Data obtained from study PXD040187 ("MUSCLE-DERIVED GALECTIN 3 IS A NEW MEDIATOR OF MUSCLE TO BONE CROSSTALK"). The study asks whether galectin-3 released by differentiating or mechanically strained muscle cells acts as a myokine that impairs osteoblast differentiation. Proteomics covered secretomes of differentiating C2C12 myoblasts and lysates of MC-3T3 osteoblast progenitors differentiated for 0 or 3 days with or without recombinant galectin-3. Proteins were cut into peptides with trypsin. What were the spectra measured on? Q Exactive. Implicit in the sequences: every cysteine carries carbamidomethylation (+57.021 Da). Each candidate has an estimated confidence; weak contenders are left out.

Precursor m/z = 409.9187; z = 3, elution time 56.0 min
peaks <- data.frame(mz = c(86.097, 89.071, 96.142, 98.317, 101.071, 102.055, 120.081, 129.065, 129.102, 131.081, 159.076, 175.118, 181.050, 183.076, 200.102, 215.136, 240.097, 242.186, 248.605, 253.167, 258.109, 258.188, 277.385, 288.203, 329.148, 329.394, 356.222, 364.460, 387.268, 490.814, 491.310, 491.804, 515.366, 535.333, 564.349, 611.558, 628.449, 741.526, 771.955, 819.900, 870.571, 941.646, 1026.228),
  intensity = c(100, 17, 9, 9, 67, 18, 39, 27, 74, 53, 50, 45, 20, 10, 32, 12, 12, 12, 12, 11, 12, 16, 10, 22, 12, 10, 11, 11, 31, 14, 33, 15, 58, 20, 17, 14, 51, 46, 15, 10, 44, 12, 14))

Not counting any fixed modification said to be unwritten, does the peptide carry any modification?
None to report.

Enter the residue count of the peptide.
The peptide has 11 residues.

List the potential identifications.
TGAQELLKVLR (99%)

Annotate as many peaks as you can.
175.12,y1 +R
288.20,y2 +L
387.27,y3 +V
515.37,y4 +K
258.19,y4²⁺
628.45,y5 +L
741.53,y6 +L
870.57,y7 +E
535.33,y9²⁺ +AQ
159.08,b2 +TG
490.81,y8-H2O²⁺
491.31,y8-NH3²⁺
131.08,a2
129.07,int(GA)
200.10,int(AQ)
240.10,int(QE-H2O)
242.19,int(LK)
258.11,int(QE)
86.10,imm L/I
101.07,imm Q
102.06,imm E

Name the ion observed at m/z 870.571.
At m/z 870.571: y7, corresponding to the last 7 residues (ELLKVLR), charge 1+.